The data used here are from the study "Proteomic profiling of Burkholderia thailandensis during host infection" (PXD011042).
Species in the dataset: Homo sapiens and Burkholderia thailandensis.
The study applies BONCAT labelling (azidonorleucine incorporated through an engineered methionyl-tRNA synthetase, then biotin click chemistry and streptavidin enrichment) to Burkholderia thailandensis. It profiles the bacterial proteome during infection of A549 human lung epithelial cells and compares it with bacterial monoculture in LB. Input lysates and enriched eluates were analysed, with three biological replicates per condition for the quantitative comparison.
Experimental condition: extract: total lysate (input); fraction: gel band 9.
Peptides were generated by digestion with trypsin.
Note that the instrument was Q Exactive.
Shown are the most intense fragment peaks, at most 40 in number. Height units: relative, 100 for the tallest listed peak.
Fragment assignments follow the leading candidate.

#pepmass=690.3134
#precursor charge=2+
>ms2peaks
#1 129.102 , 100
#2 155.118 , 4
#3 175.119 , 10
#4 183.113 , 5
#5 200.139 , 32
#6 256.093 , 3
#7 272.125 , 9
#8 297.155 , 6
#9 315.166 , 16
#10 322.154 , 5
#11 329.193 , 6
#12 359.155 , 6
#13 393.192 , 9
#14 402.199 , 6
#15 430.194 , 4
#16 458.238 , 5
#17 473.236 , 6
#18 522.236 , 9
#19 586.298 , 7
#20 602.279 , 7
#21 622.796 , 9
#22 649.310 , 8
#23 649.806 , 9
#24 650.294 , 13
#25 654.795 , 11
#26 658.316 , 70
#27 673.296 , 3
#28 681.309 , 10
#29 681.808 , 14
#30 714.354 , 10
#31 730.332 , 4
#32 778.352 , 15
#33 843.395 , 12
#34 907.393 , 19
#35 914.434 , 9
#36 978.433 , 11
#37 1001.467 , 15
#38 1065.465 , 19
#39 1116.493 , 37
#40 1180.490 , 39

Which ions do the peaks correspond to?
{"175.119": "y1", "322.154": "y2", "393.192": "y3", "522.236": "y4", "650.294": "y5", "778.352": "y6", "907.393": "y7", "978.433": "y8", "1065.465": "y9", "1180.490": "y10", "654.795": "y11++", "200.139": "b2", "315.166": "b3", "402.199": "b4", "473.236": "b5", "602.279": "b6", "730.332": "b7", "329.193": "y3-CH4SO", "458.238": "y4-CH4SO", "586.298": "y5-CH4SO", "714.354": "y6-CH4SO", "843.395": "y7-CH4SO", "914.434": "y8-CH4SO", "1001.467": "y9-CH4SO", "1116.493": "y10-CH4SO", "622.796": "y11-CH4SO++", "183.113": "b2-NH3", "297.155": "b3-H2O", "658.316": "precursor-CH4SO++", "681.309": "precursor-H2O++", "681.808": "precursor-NH3++"}

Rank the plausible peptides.
- AKDSAEQQEAM[Oxidation]R, probability 99%

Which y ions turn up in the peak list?
y1, y2, y3, y4, y5, y6, y7, y8, y9, y10 and y11.

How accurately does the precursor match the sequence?
The calculated m/z equals 690.3146; accordingly, the error equals -1.8 ppm.